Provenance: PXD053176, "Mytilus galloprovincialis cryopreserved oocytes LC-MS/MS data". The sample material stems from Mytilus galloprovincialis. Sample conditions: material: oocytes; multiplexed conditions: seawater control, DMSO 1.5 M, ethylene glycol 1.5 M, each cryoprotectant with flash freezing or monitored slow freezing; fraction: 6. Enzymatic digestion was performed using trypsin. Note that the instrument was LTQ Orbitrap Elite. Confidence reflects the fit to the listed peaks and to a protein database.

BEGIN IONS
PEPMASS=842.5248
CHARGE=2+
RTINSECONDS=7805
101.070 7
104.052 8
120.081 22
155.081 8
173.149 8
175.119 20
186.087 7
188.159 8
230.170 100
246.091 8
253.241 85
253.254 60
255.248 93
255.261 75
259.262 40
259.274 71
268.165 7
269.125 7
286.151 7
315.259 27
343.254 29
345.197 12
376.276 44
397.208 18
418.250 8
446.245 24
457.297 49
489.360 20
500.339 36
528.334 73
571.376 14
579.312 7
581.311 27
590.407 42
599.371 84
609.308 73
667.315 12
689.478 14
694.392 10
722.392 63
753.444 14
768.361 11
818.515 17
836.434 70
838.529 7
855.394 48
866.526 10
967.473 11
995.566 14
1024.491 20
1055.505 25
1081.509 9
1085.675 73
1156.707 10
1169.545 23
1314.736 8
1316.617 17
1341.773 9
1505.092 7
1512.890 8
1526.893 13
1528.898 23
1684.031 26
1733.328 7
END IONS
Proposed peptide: [+229.1629]-LNAAPGIEVTIK[+229.1629]
How sure: 0.99
Other contenders: none in contention
Modifications: a TMT 6/10/11-plex tag on the N-terminus and a TMT 6/10/11-plex tag on K12
Calculated mass: 1683.0337 Da
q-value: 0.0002
Neutral mass: 1683.035 Da
Peaks accounted for: 230.170 -> intact tag, 599.371 -> b4, 1085.675 -> y8, 528.334 -> b3, 457.297 -> b2, 376.276 -> y1, 590.407 -> y3, 500.339 -> a3, 343.254 -> b1, 315.259 -> a1, 1684.031 -> p, 489.360 -> y2, 397.208 -> int(PGIE), 818.515 -> y5, 689.478 -> y4, 571.376 -> a4, 753.444 -> b6, 995.566 -> b8, 1156.707 -> y9, 866.526 -> b7, 838.529 -> a7, 268.165 -> int(PGI)
Probable co-eluting peptide: [+229.1629]-DTYINMGGQFNSLSTNSYQR (3+), giving 175.119 -> y1, 446.245 -> b2, 609.308 -> b3, 667.315 -> y5, 722.392 -> b4, 768.361 -> y6, 836.434 -> b5, 855.394 -> y7, 967.473 -> b6, 1024.491 -> b7, 1055.505 -> y9, 1316.617 -> y11